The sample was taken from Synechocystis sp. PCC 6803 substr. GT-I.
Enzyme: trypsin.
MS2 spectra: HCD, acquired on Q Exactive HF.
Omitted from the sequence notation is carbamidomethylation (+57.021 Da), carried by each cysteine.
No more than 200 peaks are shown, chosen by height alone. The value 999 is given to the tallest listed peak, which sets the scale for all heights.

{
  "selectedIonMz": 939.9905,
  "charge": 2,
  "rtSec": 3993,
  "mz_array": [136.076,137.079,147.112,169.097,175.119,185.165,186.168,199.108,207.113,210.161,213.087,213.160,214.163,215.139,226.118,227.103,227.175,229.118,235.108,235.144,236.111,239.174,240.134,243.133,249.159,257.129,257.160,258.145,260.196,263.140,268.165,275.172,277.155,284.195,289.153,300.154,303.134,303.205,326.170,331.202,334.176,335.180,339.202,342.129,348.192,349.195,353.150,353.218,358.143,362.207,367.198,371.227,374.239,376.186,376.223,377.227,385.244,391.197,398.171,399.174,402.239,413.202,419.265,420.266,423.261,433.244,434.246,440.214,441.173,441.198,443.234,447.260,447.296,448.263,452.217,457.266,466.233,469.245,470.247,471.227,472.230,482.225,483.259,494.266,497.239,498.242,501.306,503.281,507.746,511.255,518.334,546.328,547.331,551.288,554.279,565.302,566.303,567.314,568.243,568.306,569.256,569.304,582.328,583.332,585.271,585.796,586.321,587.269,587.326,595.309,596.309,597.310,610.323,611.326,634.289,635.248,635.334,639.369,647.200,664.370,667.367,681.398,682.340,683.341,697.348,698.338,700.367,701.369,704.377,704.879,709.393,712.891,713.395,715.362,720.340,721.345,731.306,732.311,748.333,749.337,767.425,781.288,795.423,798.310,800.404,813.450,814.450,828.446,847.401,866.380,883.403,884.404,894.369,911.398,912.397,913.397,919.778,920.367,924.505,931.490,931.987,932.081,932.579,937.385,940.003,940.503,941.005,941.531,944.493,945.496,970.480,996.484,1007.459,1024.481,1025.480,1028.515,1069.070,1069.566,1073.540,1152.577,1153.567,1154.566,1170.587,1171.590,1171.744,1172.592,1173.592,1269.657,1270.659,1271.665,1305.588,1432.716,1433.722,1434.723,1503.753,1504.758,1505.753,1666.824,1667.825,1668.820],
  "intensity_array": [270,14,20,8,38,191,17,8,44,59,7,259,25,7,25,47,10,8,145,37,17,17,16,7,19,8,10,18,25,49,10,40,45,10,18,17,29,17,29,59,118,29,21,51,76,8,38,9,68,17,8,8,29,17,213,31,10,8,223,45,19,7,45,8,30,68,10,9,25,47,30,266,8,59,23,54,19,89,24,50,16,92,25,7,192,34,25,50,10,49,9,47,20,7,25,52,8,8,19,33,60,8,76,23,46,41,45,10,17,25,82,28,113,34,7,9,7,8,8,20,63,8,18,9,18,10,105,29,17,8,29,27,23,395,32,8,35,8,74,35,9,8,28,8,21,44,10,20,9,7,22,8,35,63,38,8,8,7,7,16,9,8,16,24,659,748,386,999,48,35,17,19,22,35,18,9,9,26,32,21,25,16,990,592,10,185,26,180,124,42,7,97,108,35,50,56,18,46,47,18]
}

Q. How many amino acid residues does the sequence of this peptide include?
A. 15 residues in total.

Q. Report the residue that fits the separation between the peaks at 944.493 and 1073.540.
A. The two peaks differ by 129.047; this matches glutamate (E), residue mass 129.043.

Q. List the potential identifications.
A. VIYAYVPEMINYYLK
Confidence in the match: 99%

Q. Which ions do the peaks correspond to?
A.
| m/z | ion |
|---|---|
| 136.076 | immonium Y |
| 137.079 | immonium Y 13C |
| 147.112 | y1 |
| 185.165 | a2 |
| 186.168 | a2 13C |
| 199.108 | int PE-CO |
| 207.113 | int YA-CO |
| 213.160 | b2 |
| 214.163 | b2 13C |
| 227.103 | int PE |
| 235.108 | int YA |
| 235.144 | int YV-CO |
| 236.111 | int YA 13C |
| 249.159 | int IY-CO |
| 260.196 | y2 |
| 263.140 | int YV |
| 277.155 | int IY |
| 326.170 | int VPE |
| 334.176 | int AYV |
| 335.180 | int AYV 13C |
| 348.192 | int IYA |
| 349.195 | int IYA 13C |
| 358.143 | int PEM |
| 376.223 | b3 |
| 377.227 | b3 13C |
| 391.197 | int INY |
| 398.171 | int YAY |
| 399.174 | int YAY 13C |
| 419.265 | a4 |
| 420.266 | a4 13C |
| 423.261 | y3 |
| 447.260 | b4 |
| 448.263 | b4 13C |
| 471.227 | int PEMI |
| 472.230 | int PEMI 13C |
| 497.239 | int YAYV |
| 498.242 | int YAYV 13C |
| 511.255 | int IYAY |
| 582.328 | a5 |
| 583.332 | a5 13C |
| 585.271 | int PEMIN |
| 585.796 | y9++ |
| 586.321 | y4 |
| 587.326 | y4 13C |
| 610.323 | b5 |
| 611.326 | b5 13C |
| 635.334 | y10++ |
| 681.398 | a6 |
| 700.367 | y5 |
| 701.369 | y5 13C |
| 709.393 | b6 |
| 748.333 | int PEMINY |
| 749.337 | int PEMINY 13C |
| 813.450 | y6 |
| 814.450 | y6 13C |
| 944.493 | y7 |
| 945.496 | y7 13C |
| 1073.540 | y8 |
| 1152.577 | y9-H2O |
| 1153.567 | y9-NH3 |
| 1154.566 | y9-NH3 13C |
| 1170.587 | y9 |
| 1171.590 | y9 13C |
| 1172.592 | y9 13C2 |
| 1173.592 | y9 13C3 |
| 1269.657 | y10 |
| 1270.659 | y10 13C |
| 1271.665 | y10 13C2 |
| 1432.716 | y11 |
| 1433.722 | y11 13C |
| 1434.723 | y11 13C2 |
| 1503.753 | y12 |
| 1504.758 | y12 13C |
| 1505.753 | y12 13C2 |
| 1666.824 | y13 |
| 1667.825 | y13 13C |
| 1668.820 | y13 13C2 |

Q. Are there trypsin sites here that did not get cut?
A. There are none.

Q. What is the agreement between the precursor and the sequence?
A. The error is +1.4 ppm, given a calculated m/z of 939.9891.

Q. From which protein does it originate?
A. Uncharacterized protein sll0335 (sll0335, Q55587), residues 325 to 339.

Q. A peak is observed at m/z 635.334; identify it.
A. That peak, m/z 635.334, is y10++: the last 10 residues (VPEMINYYLK), charge 2+.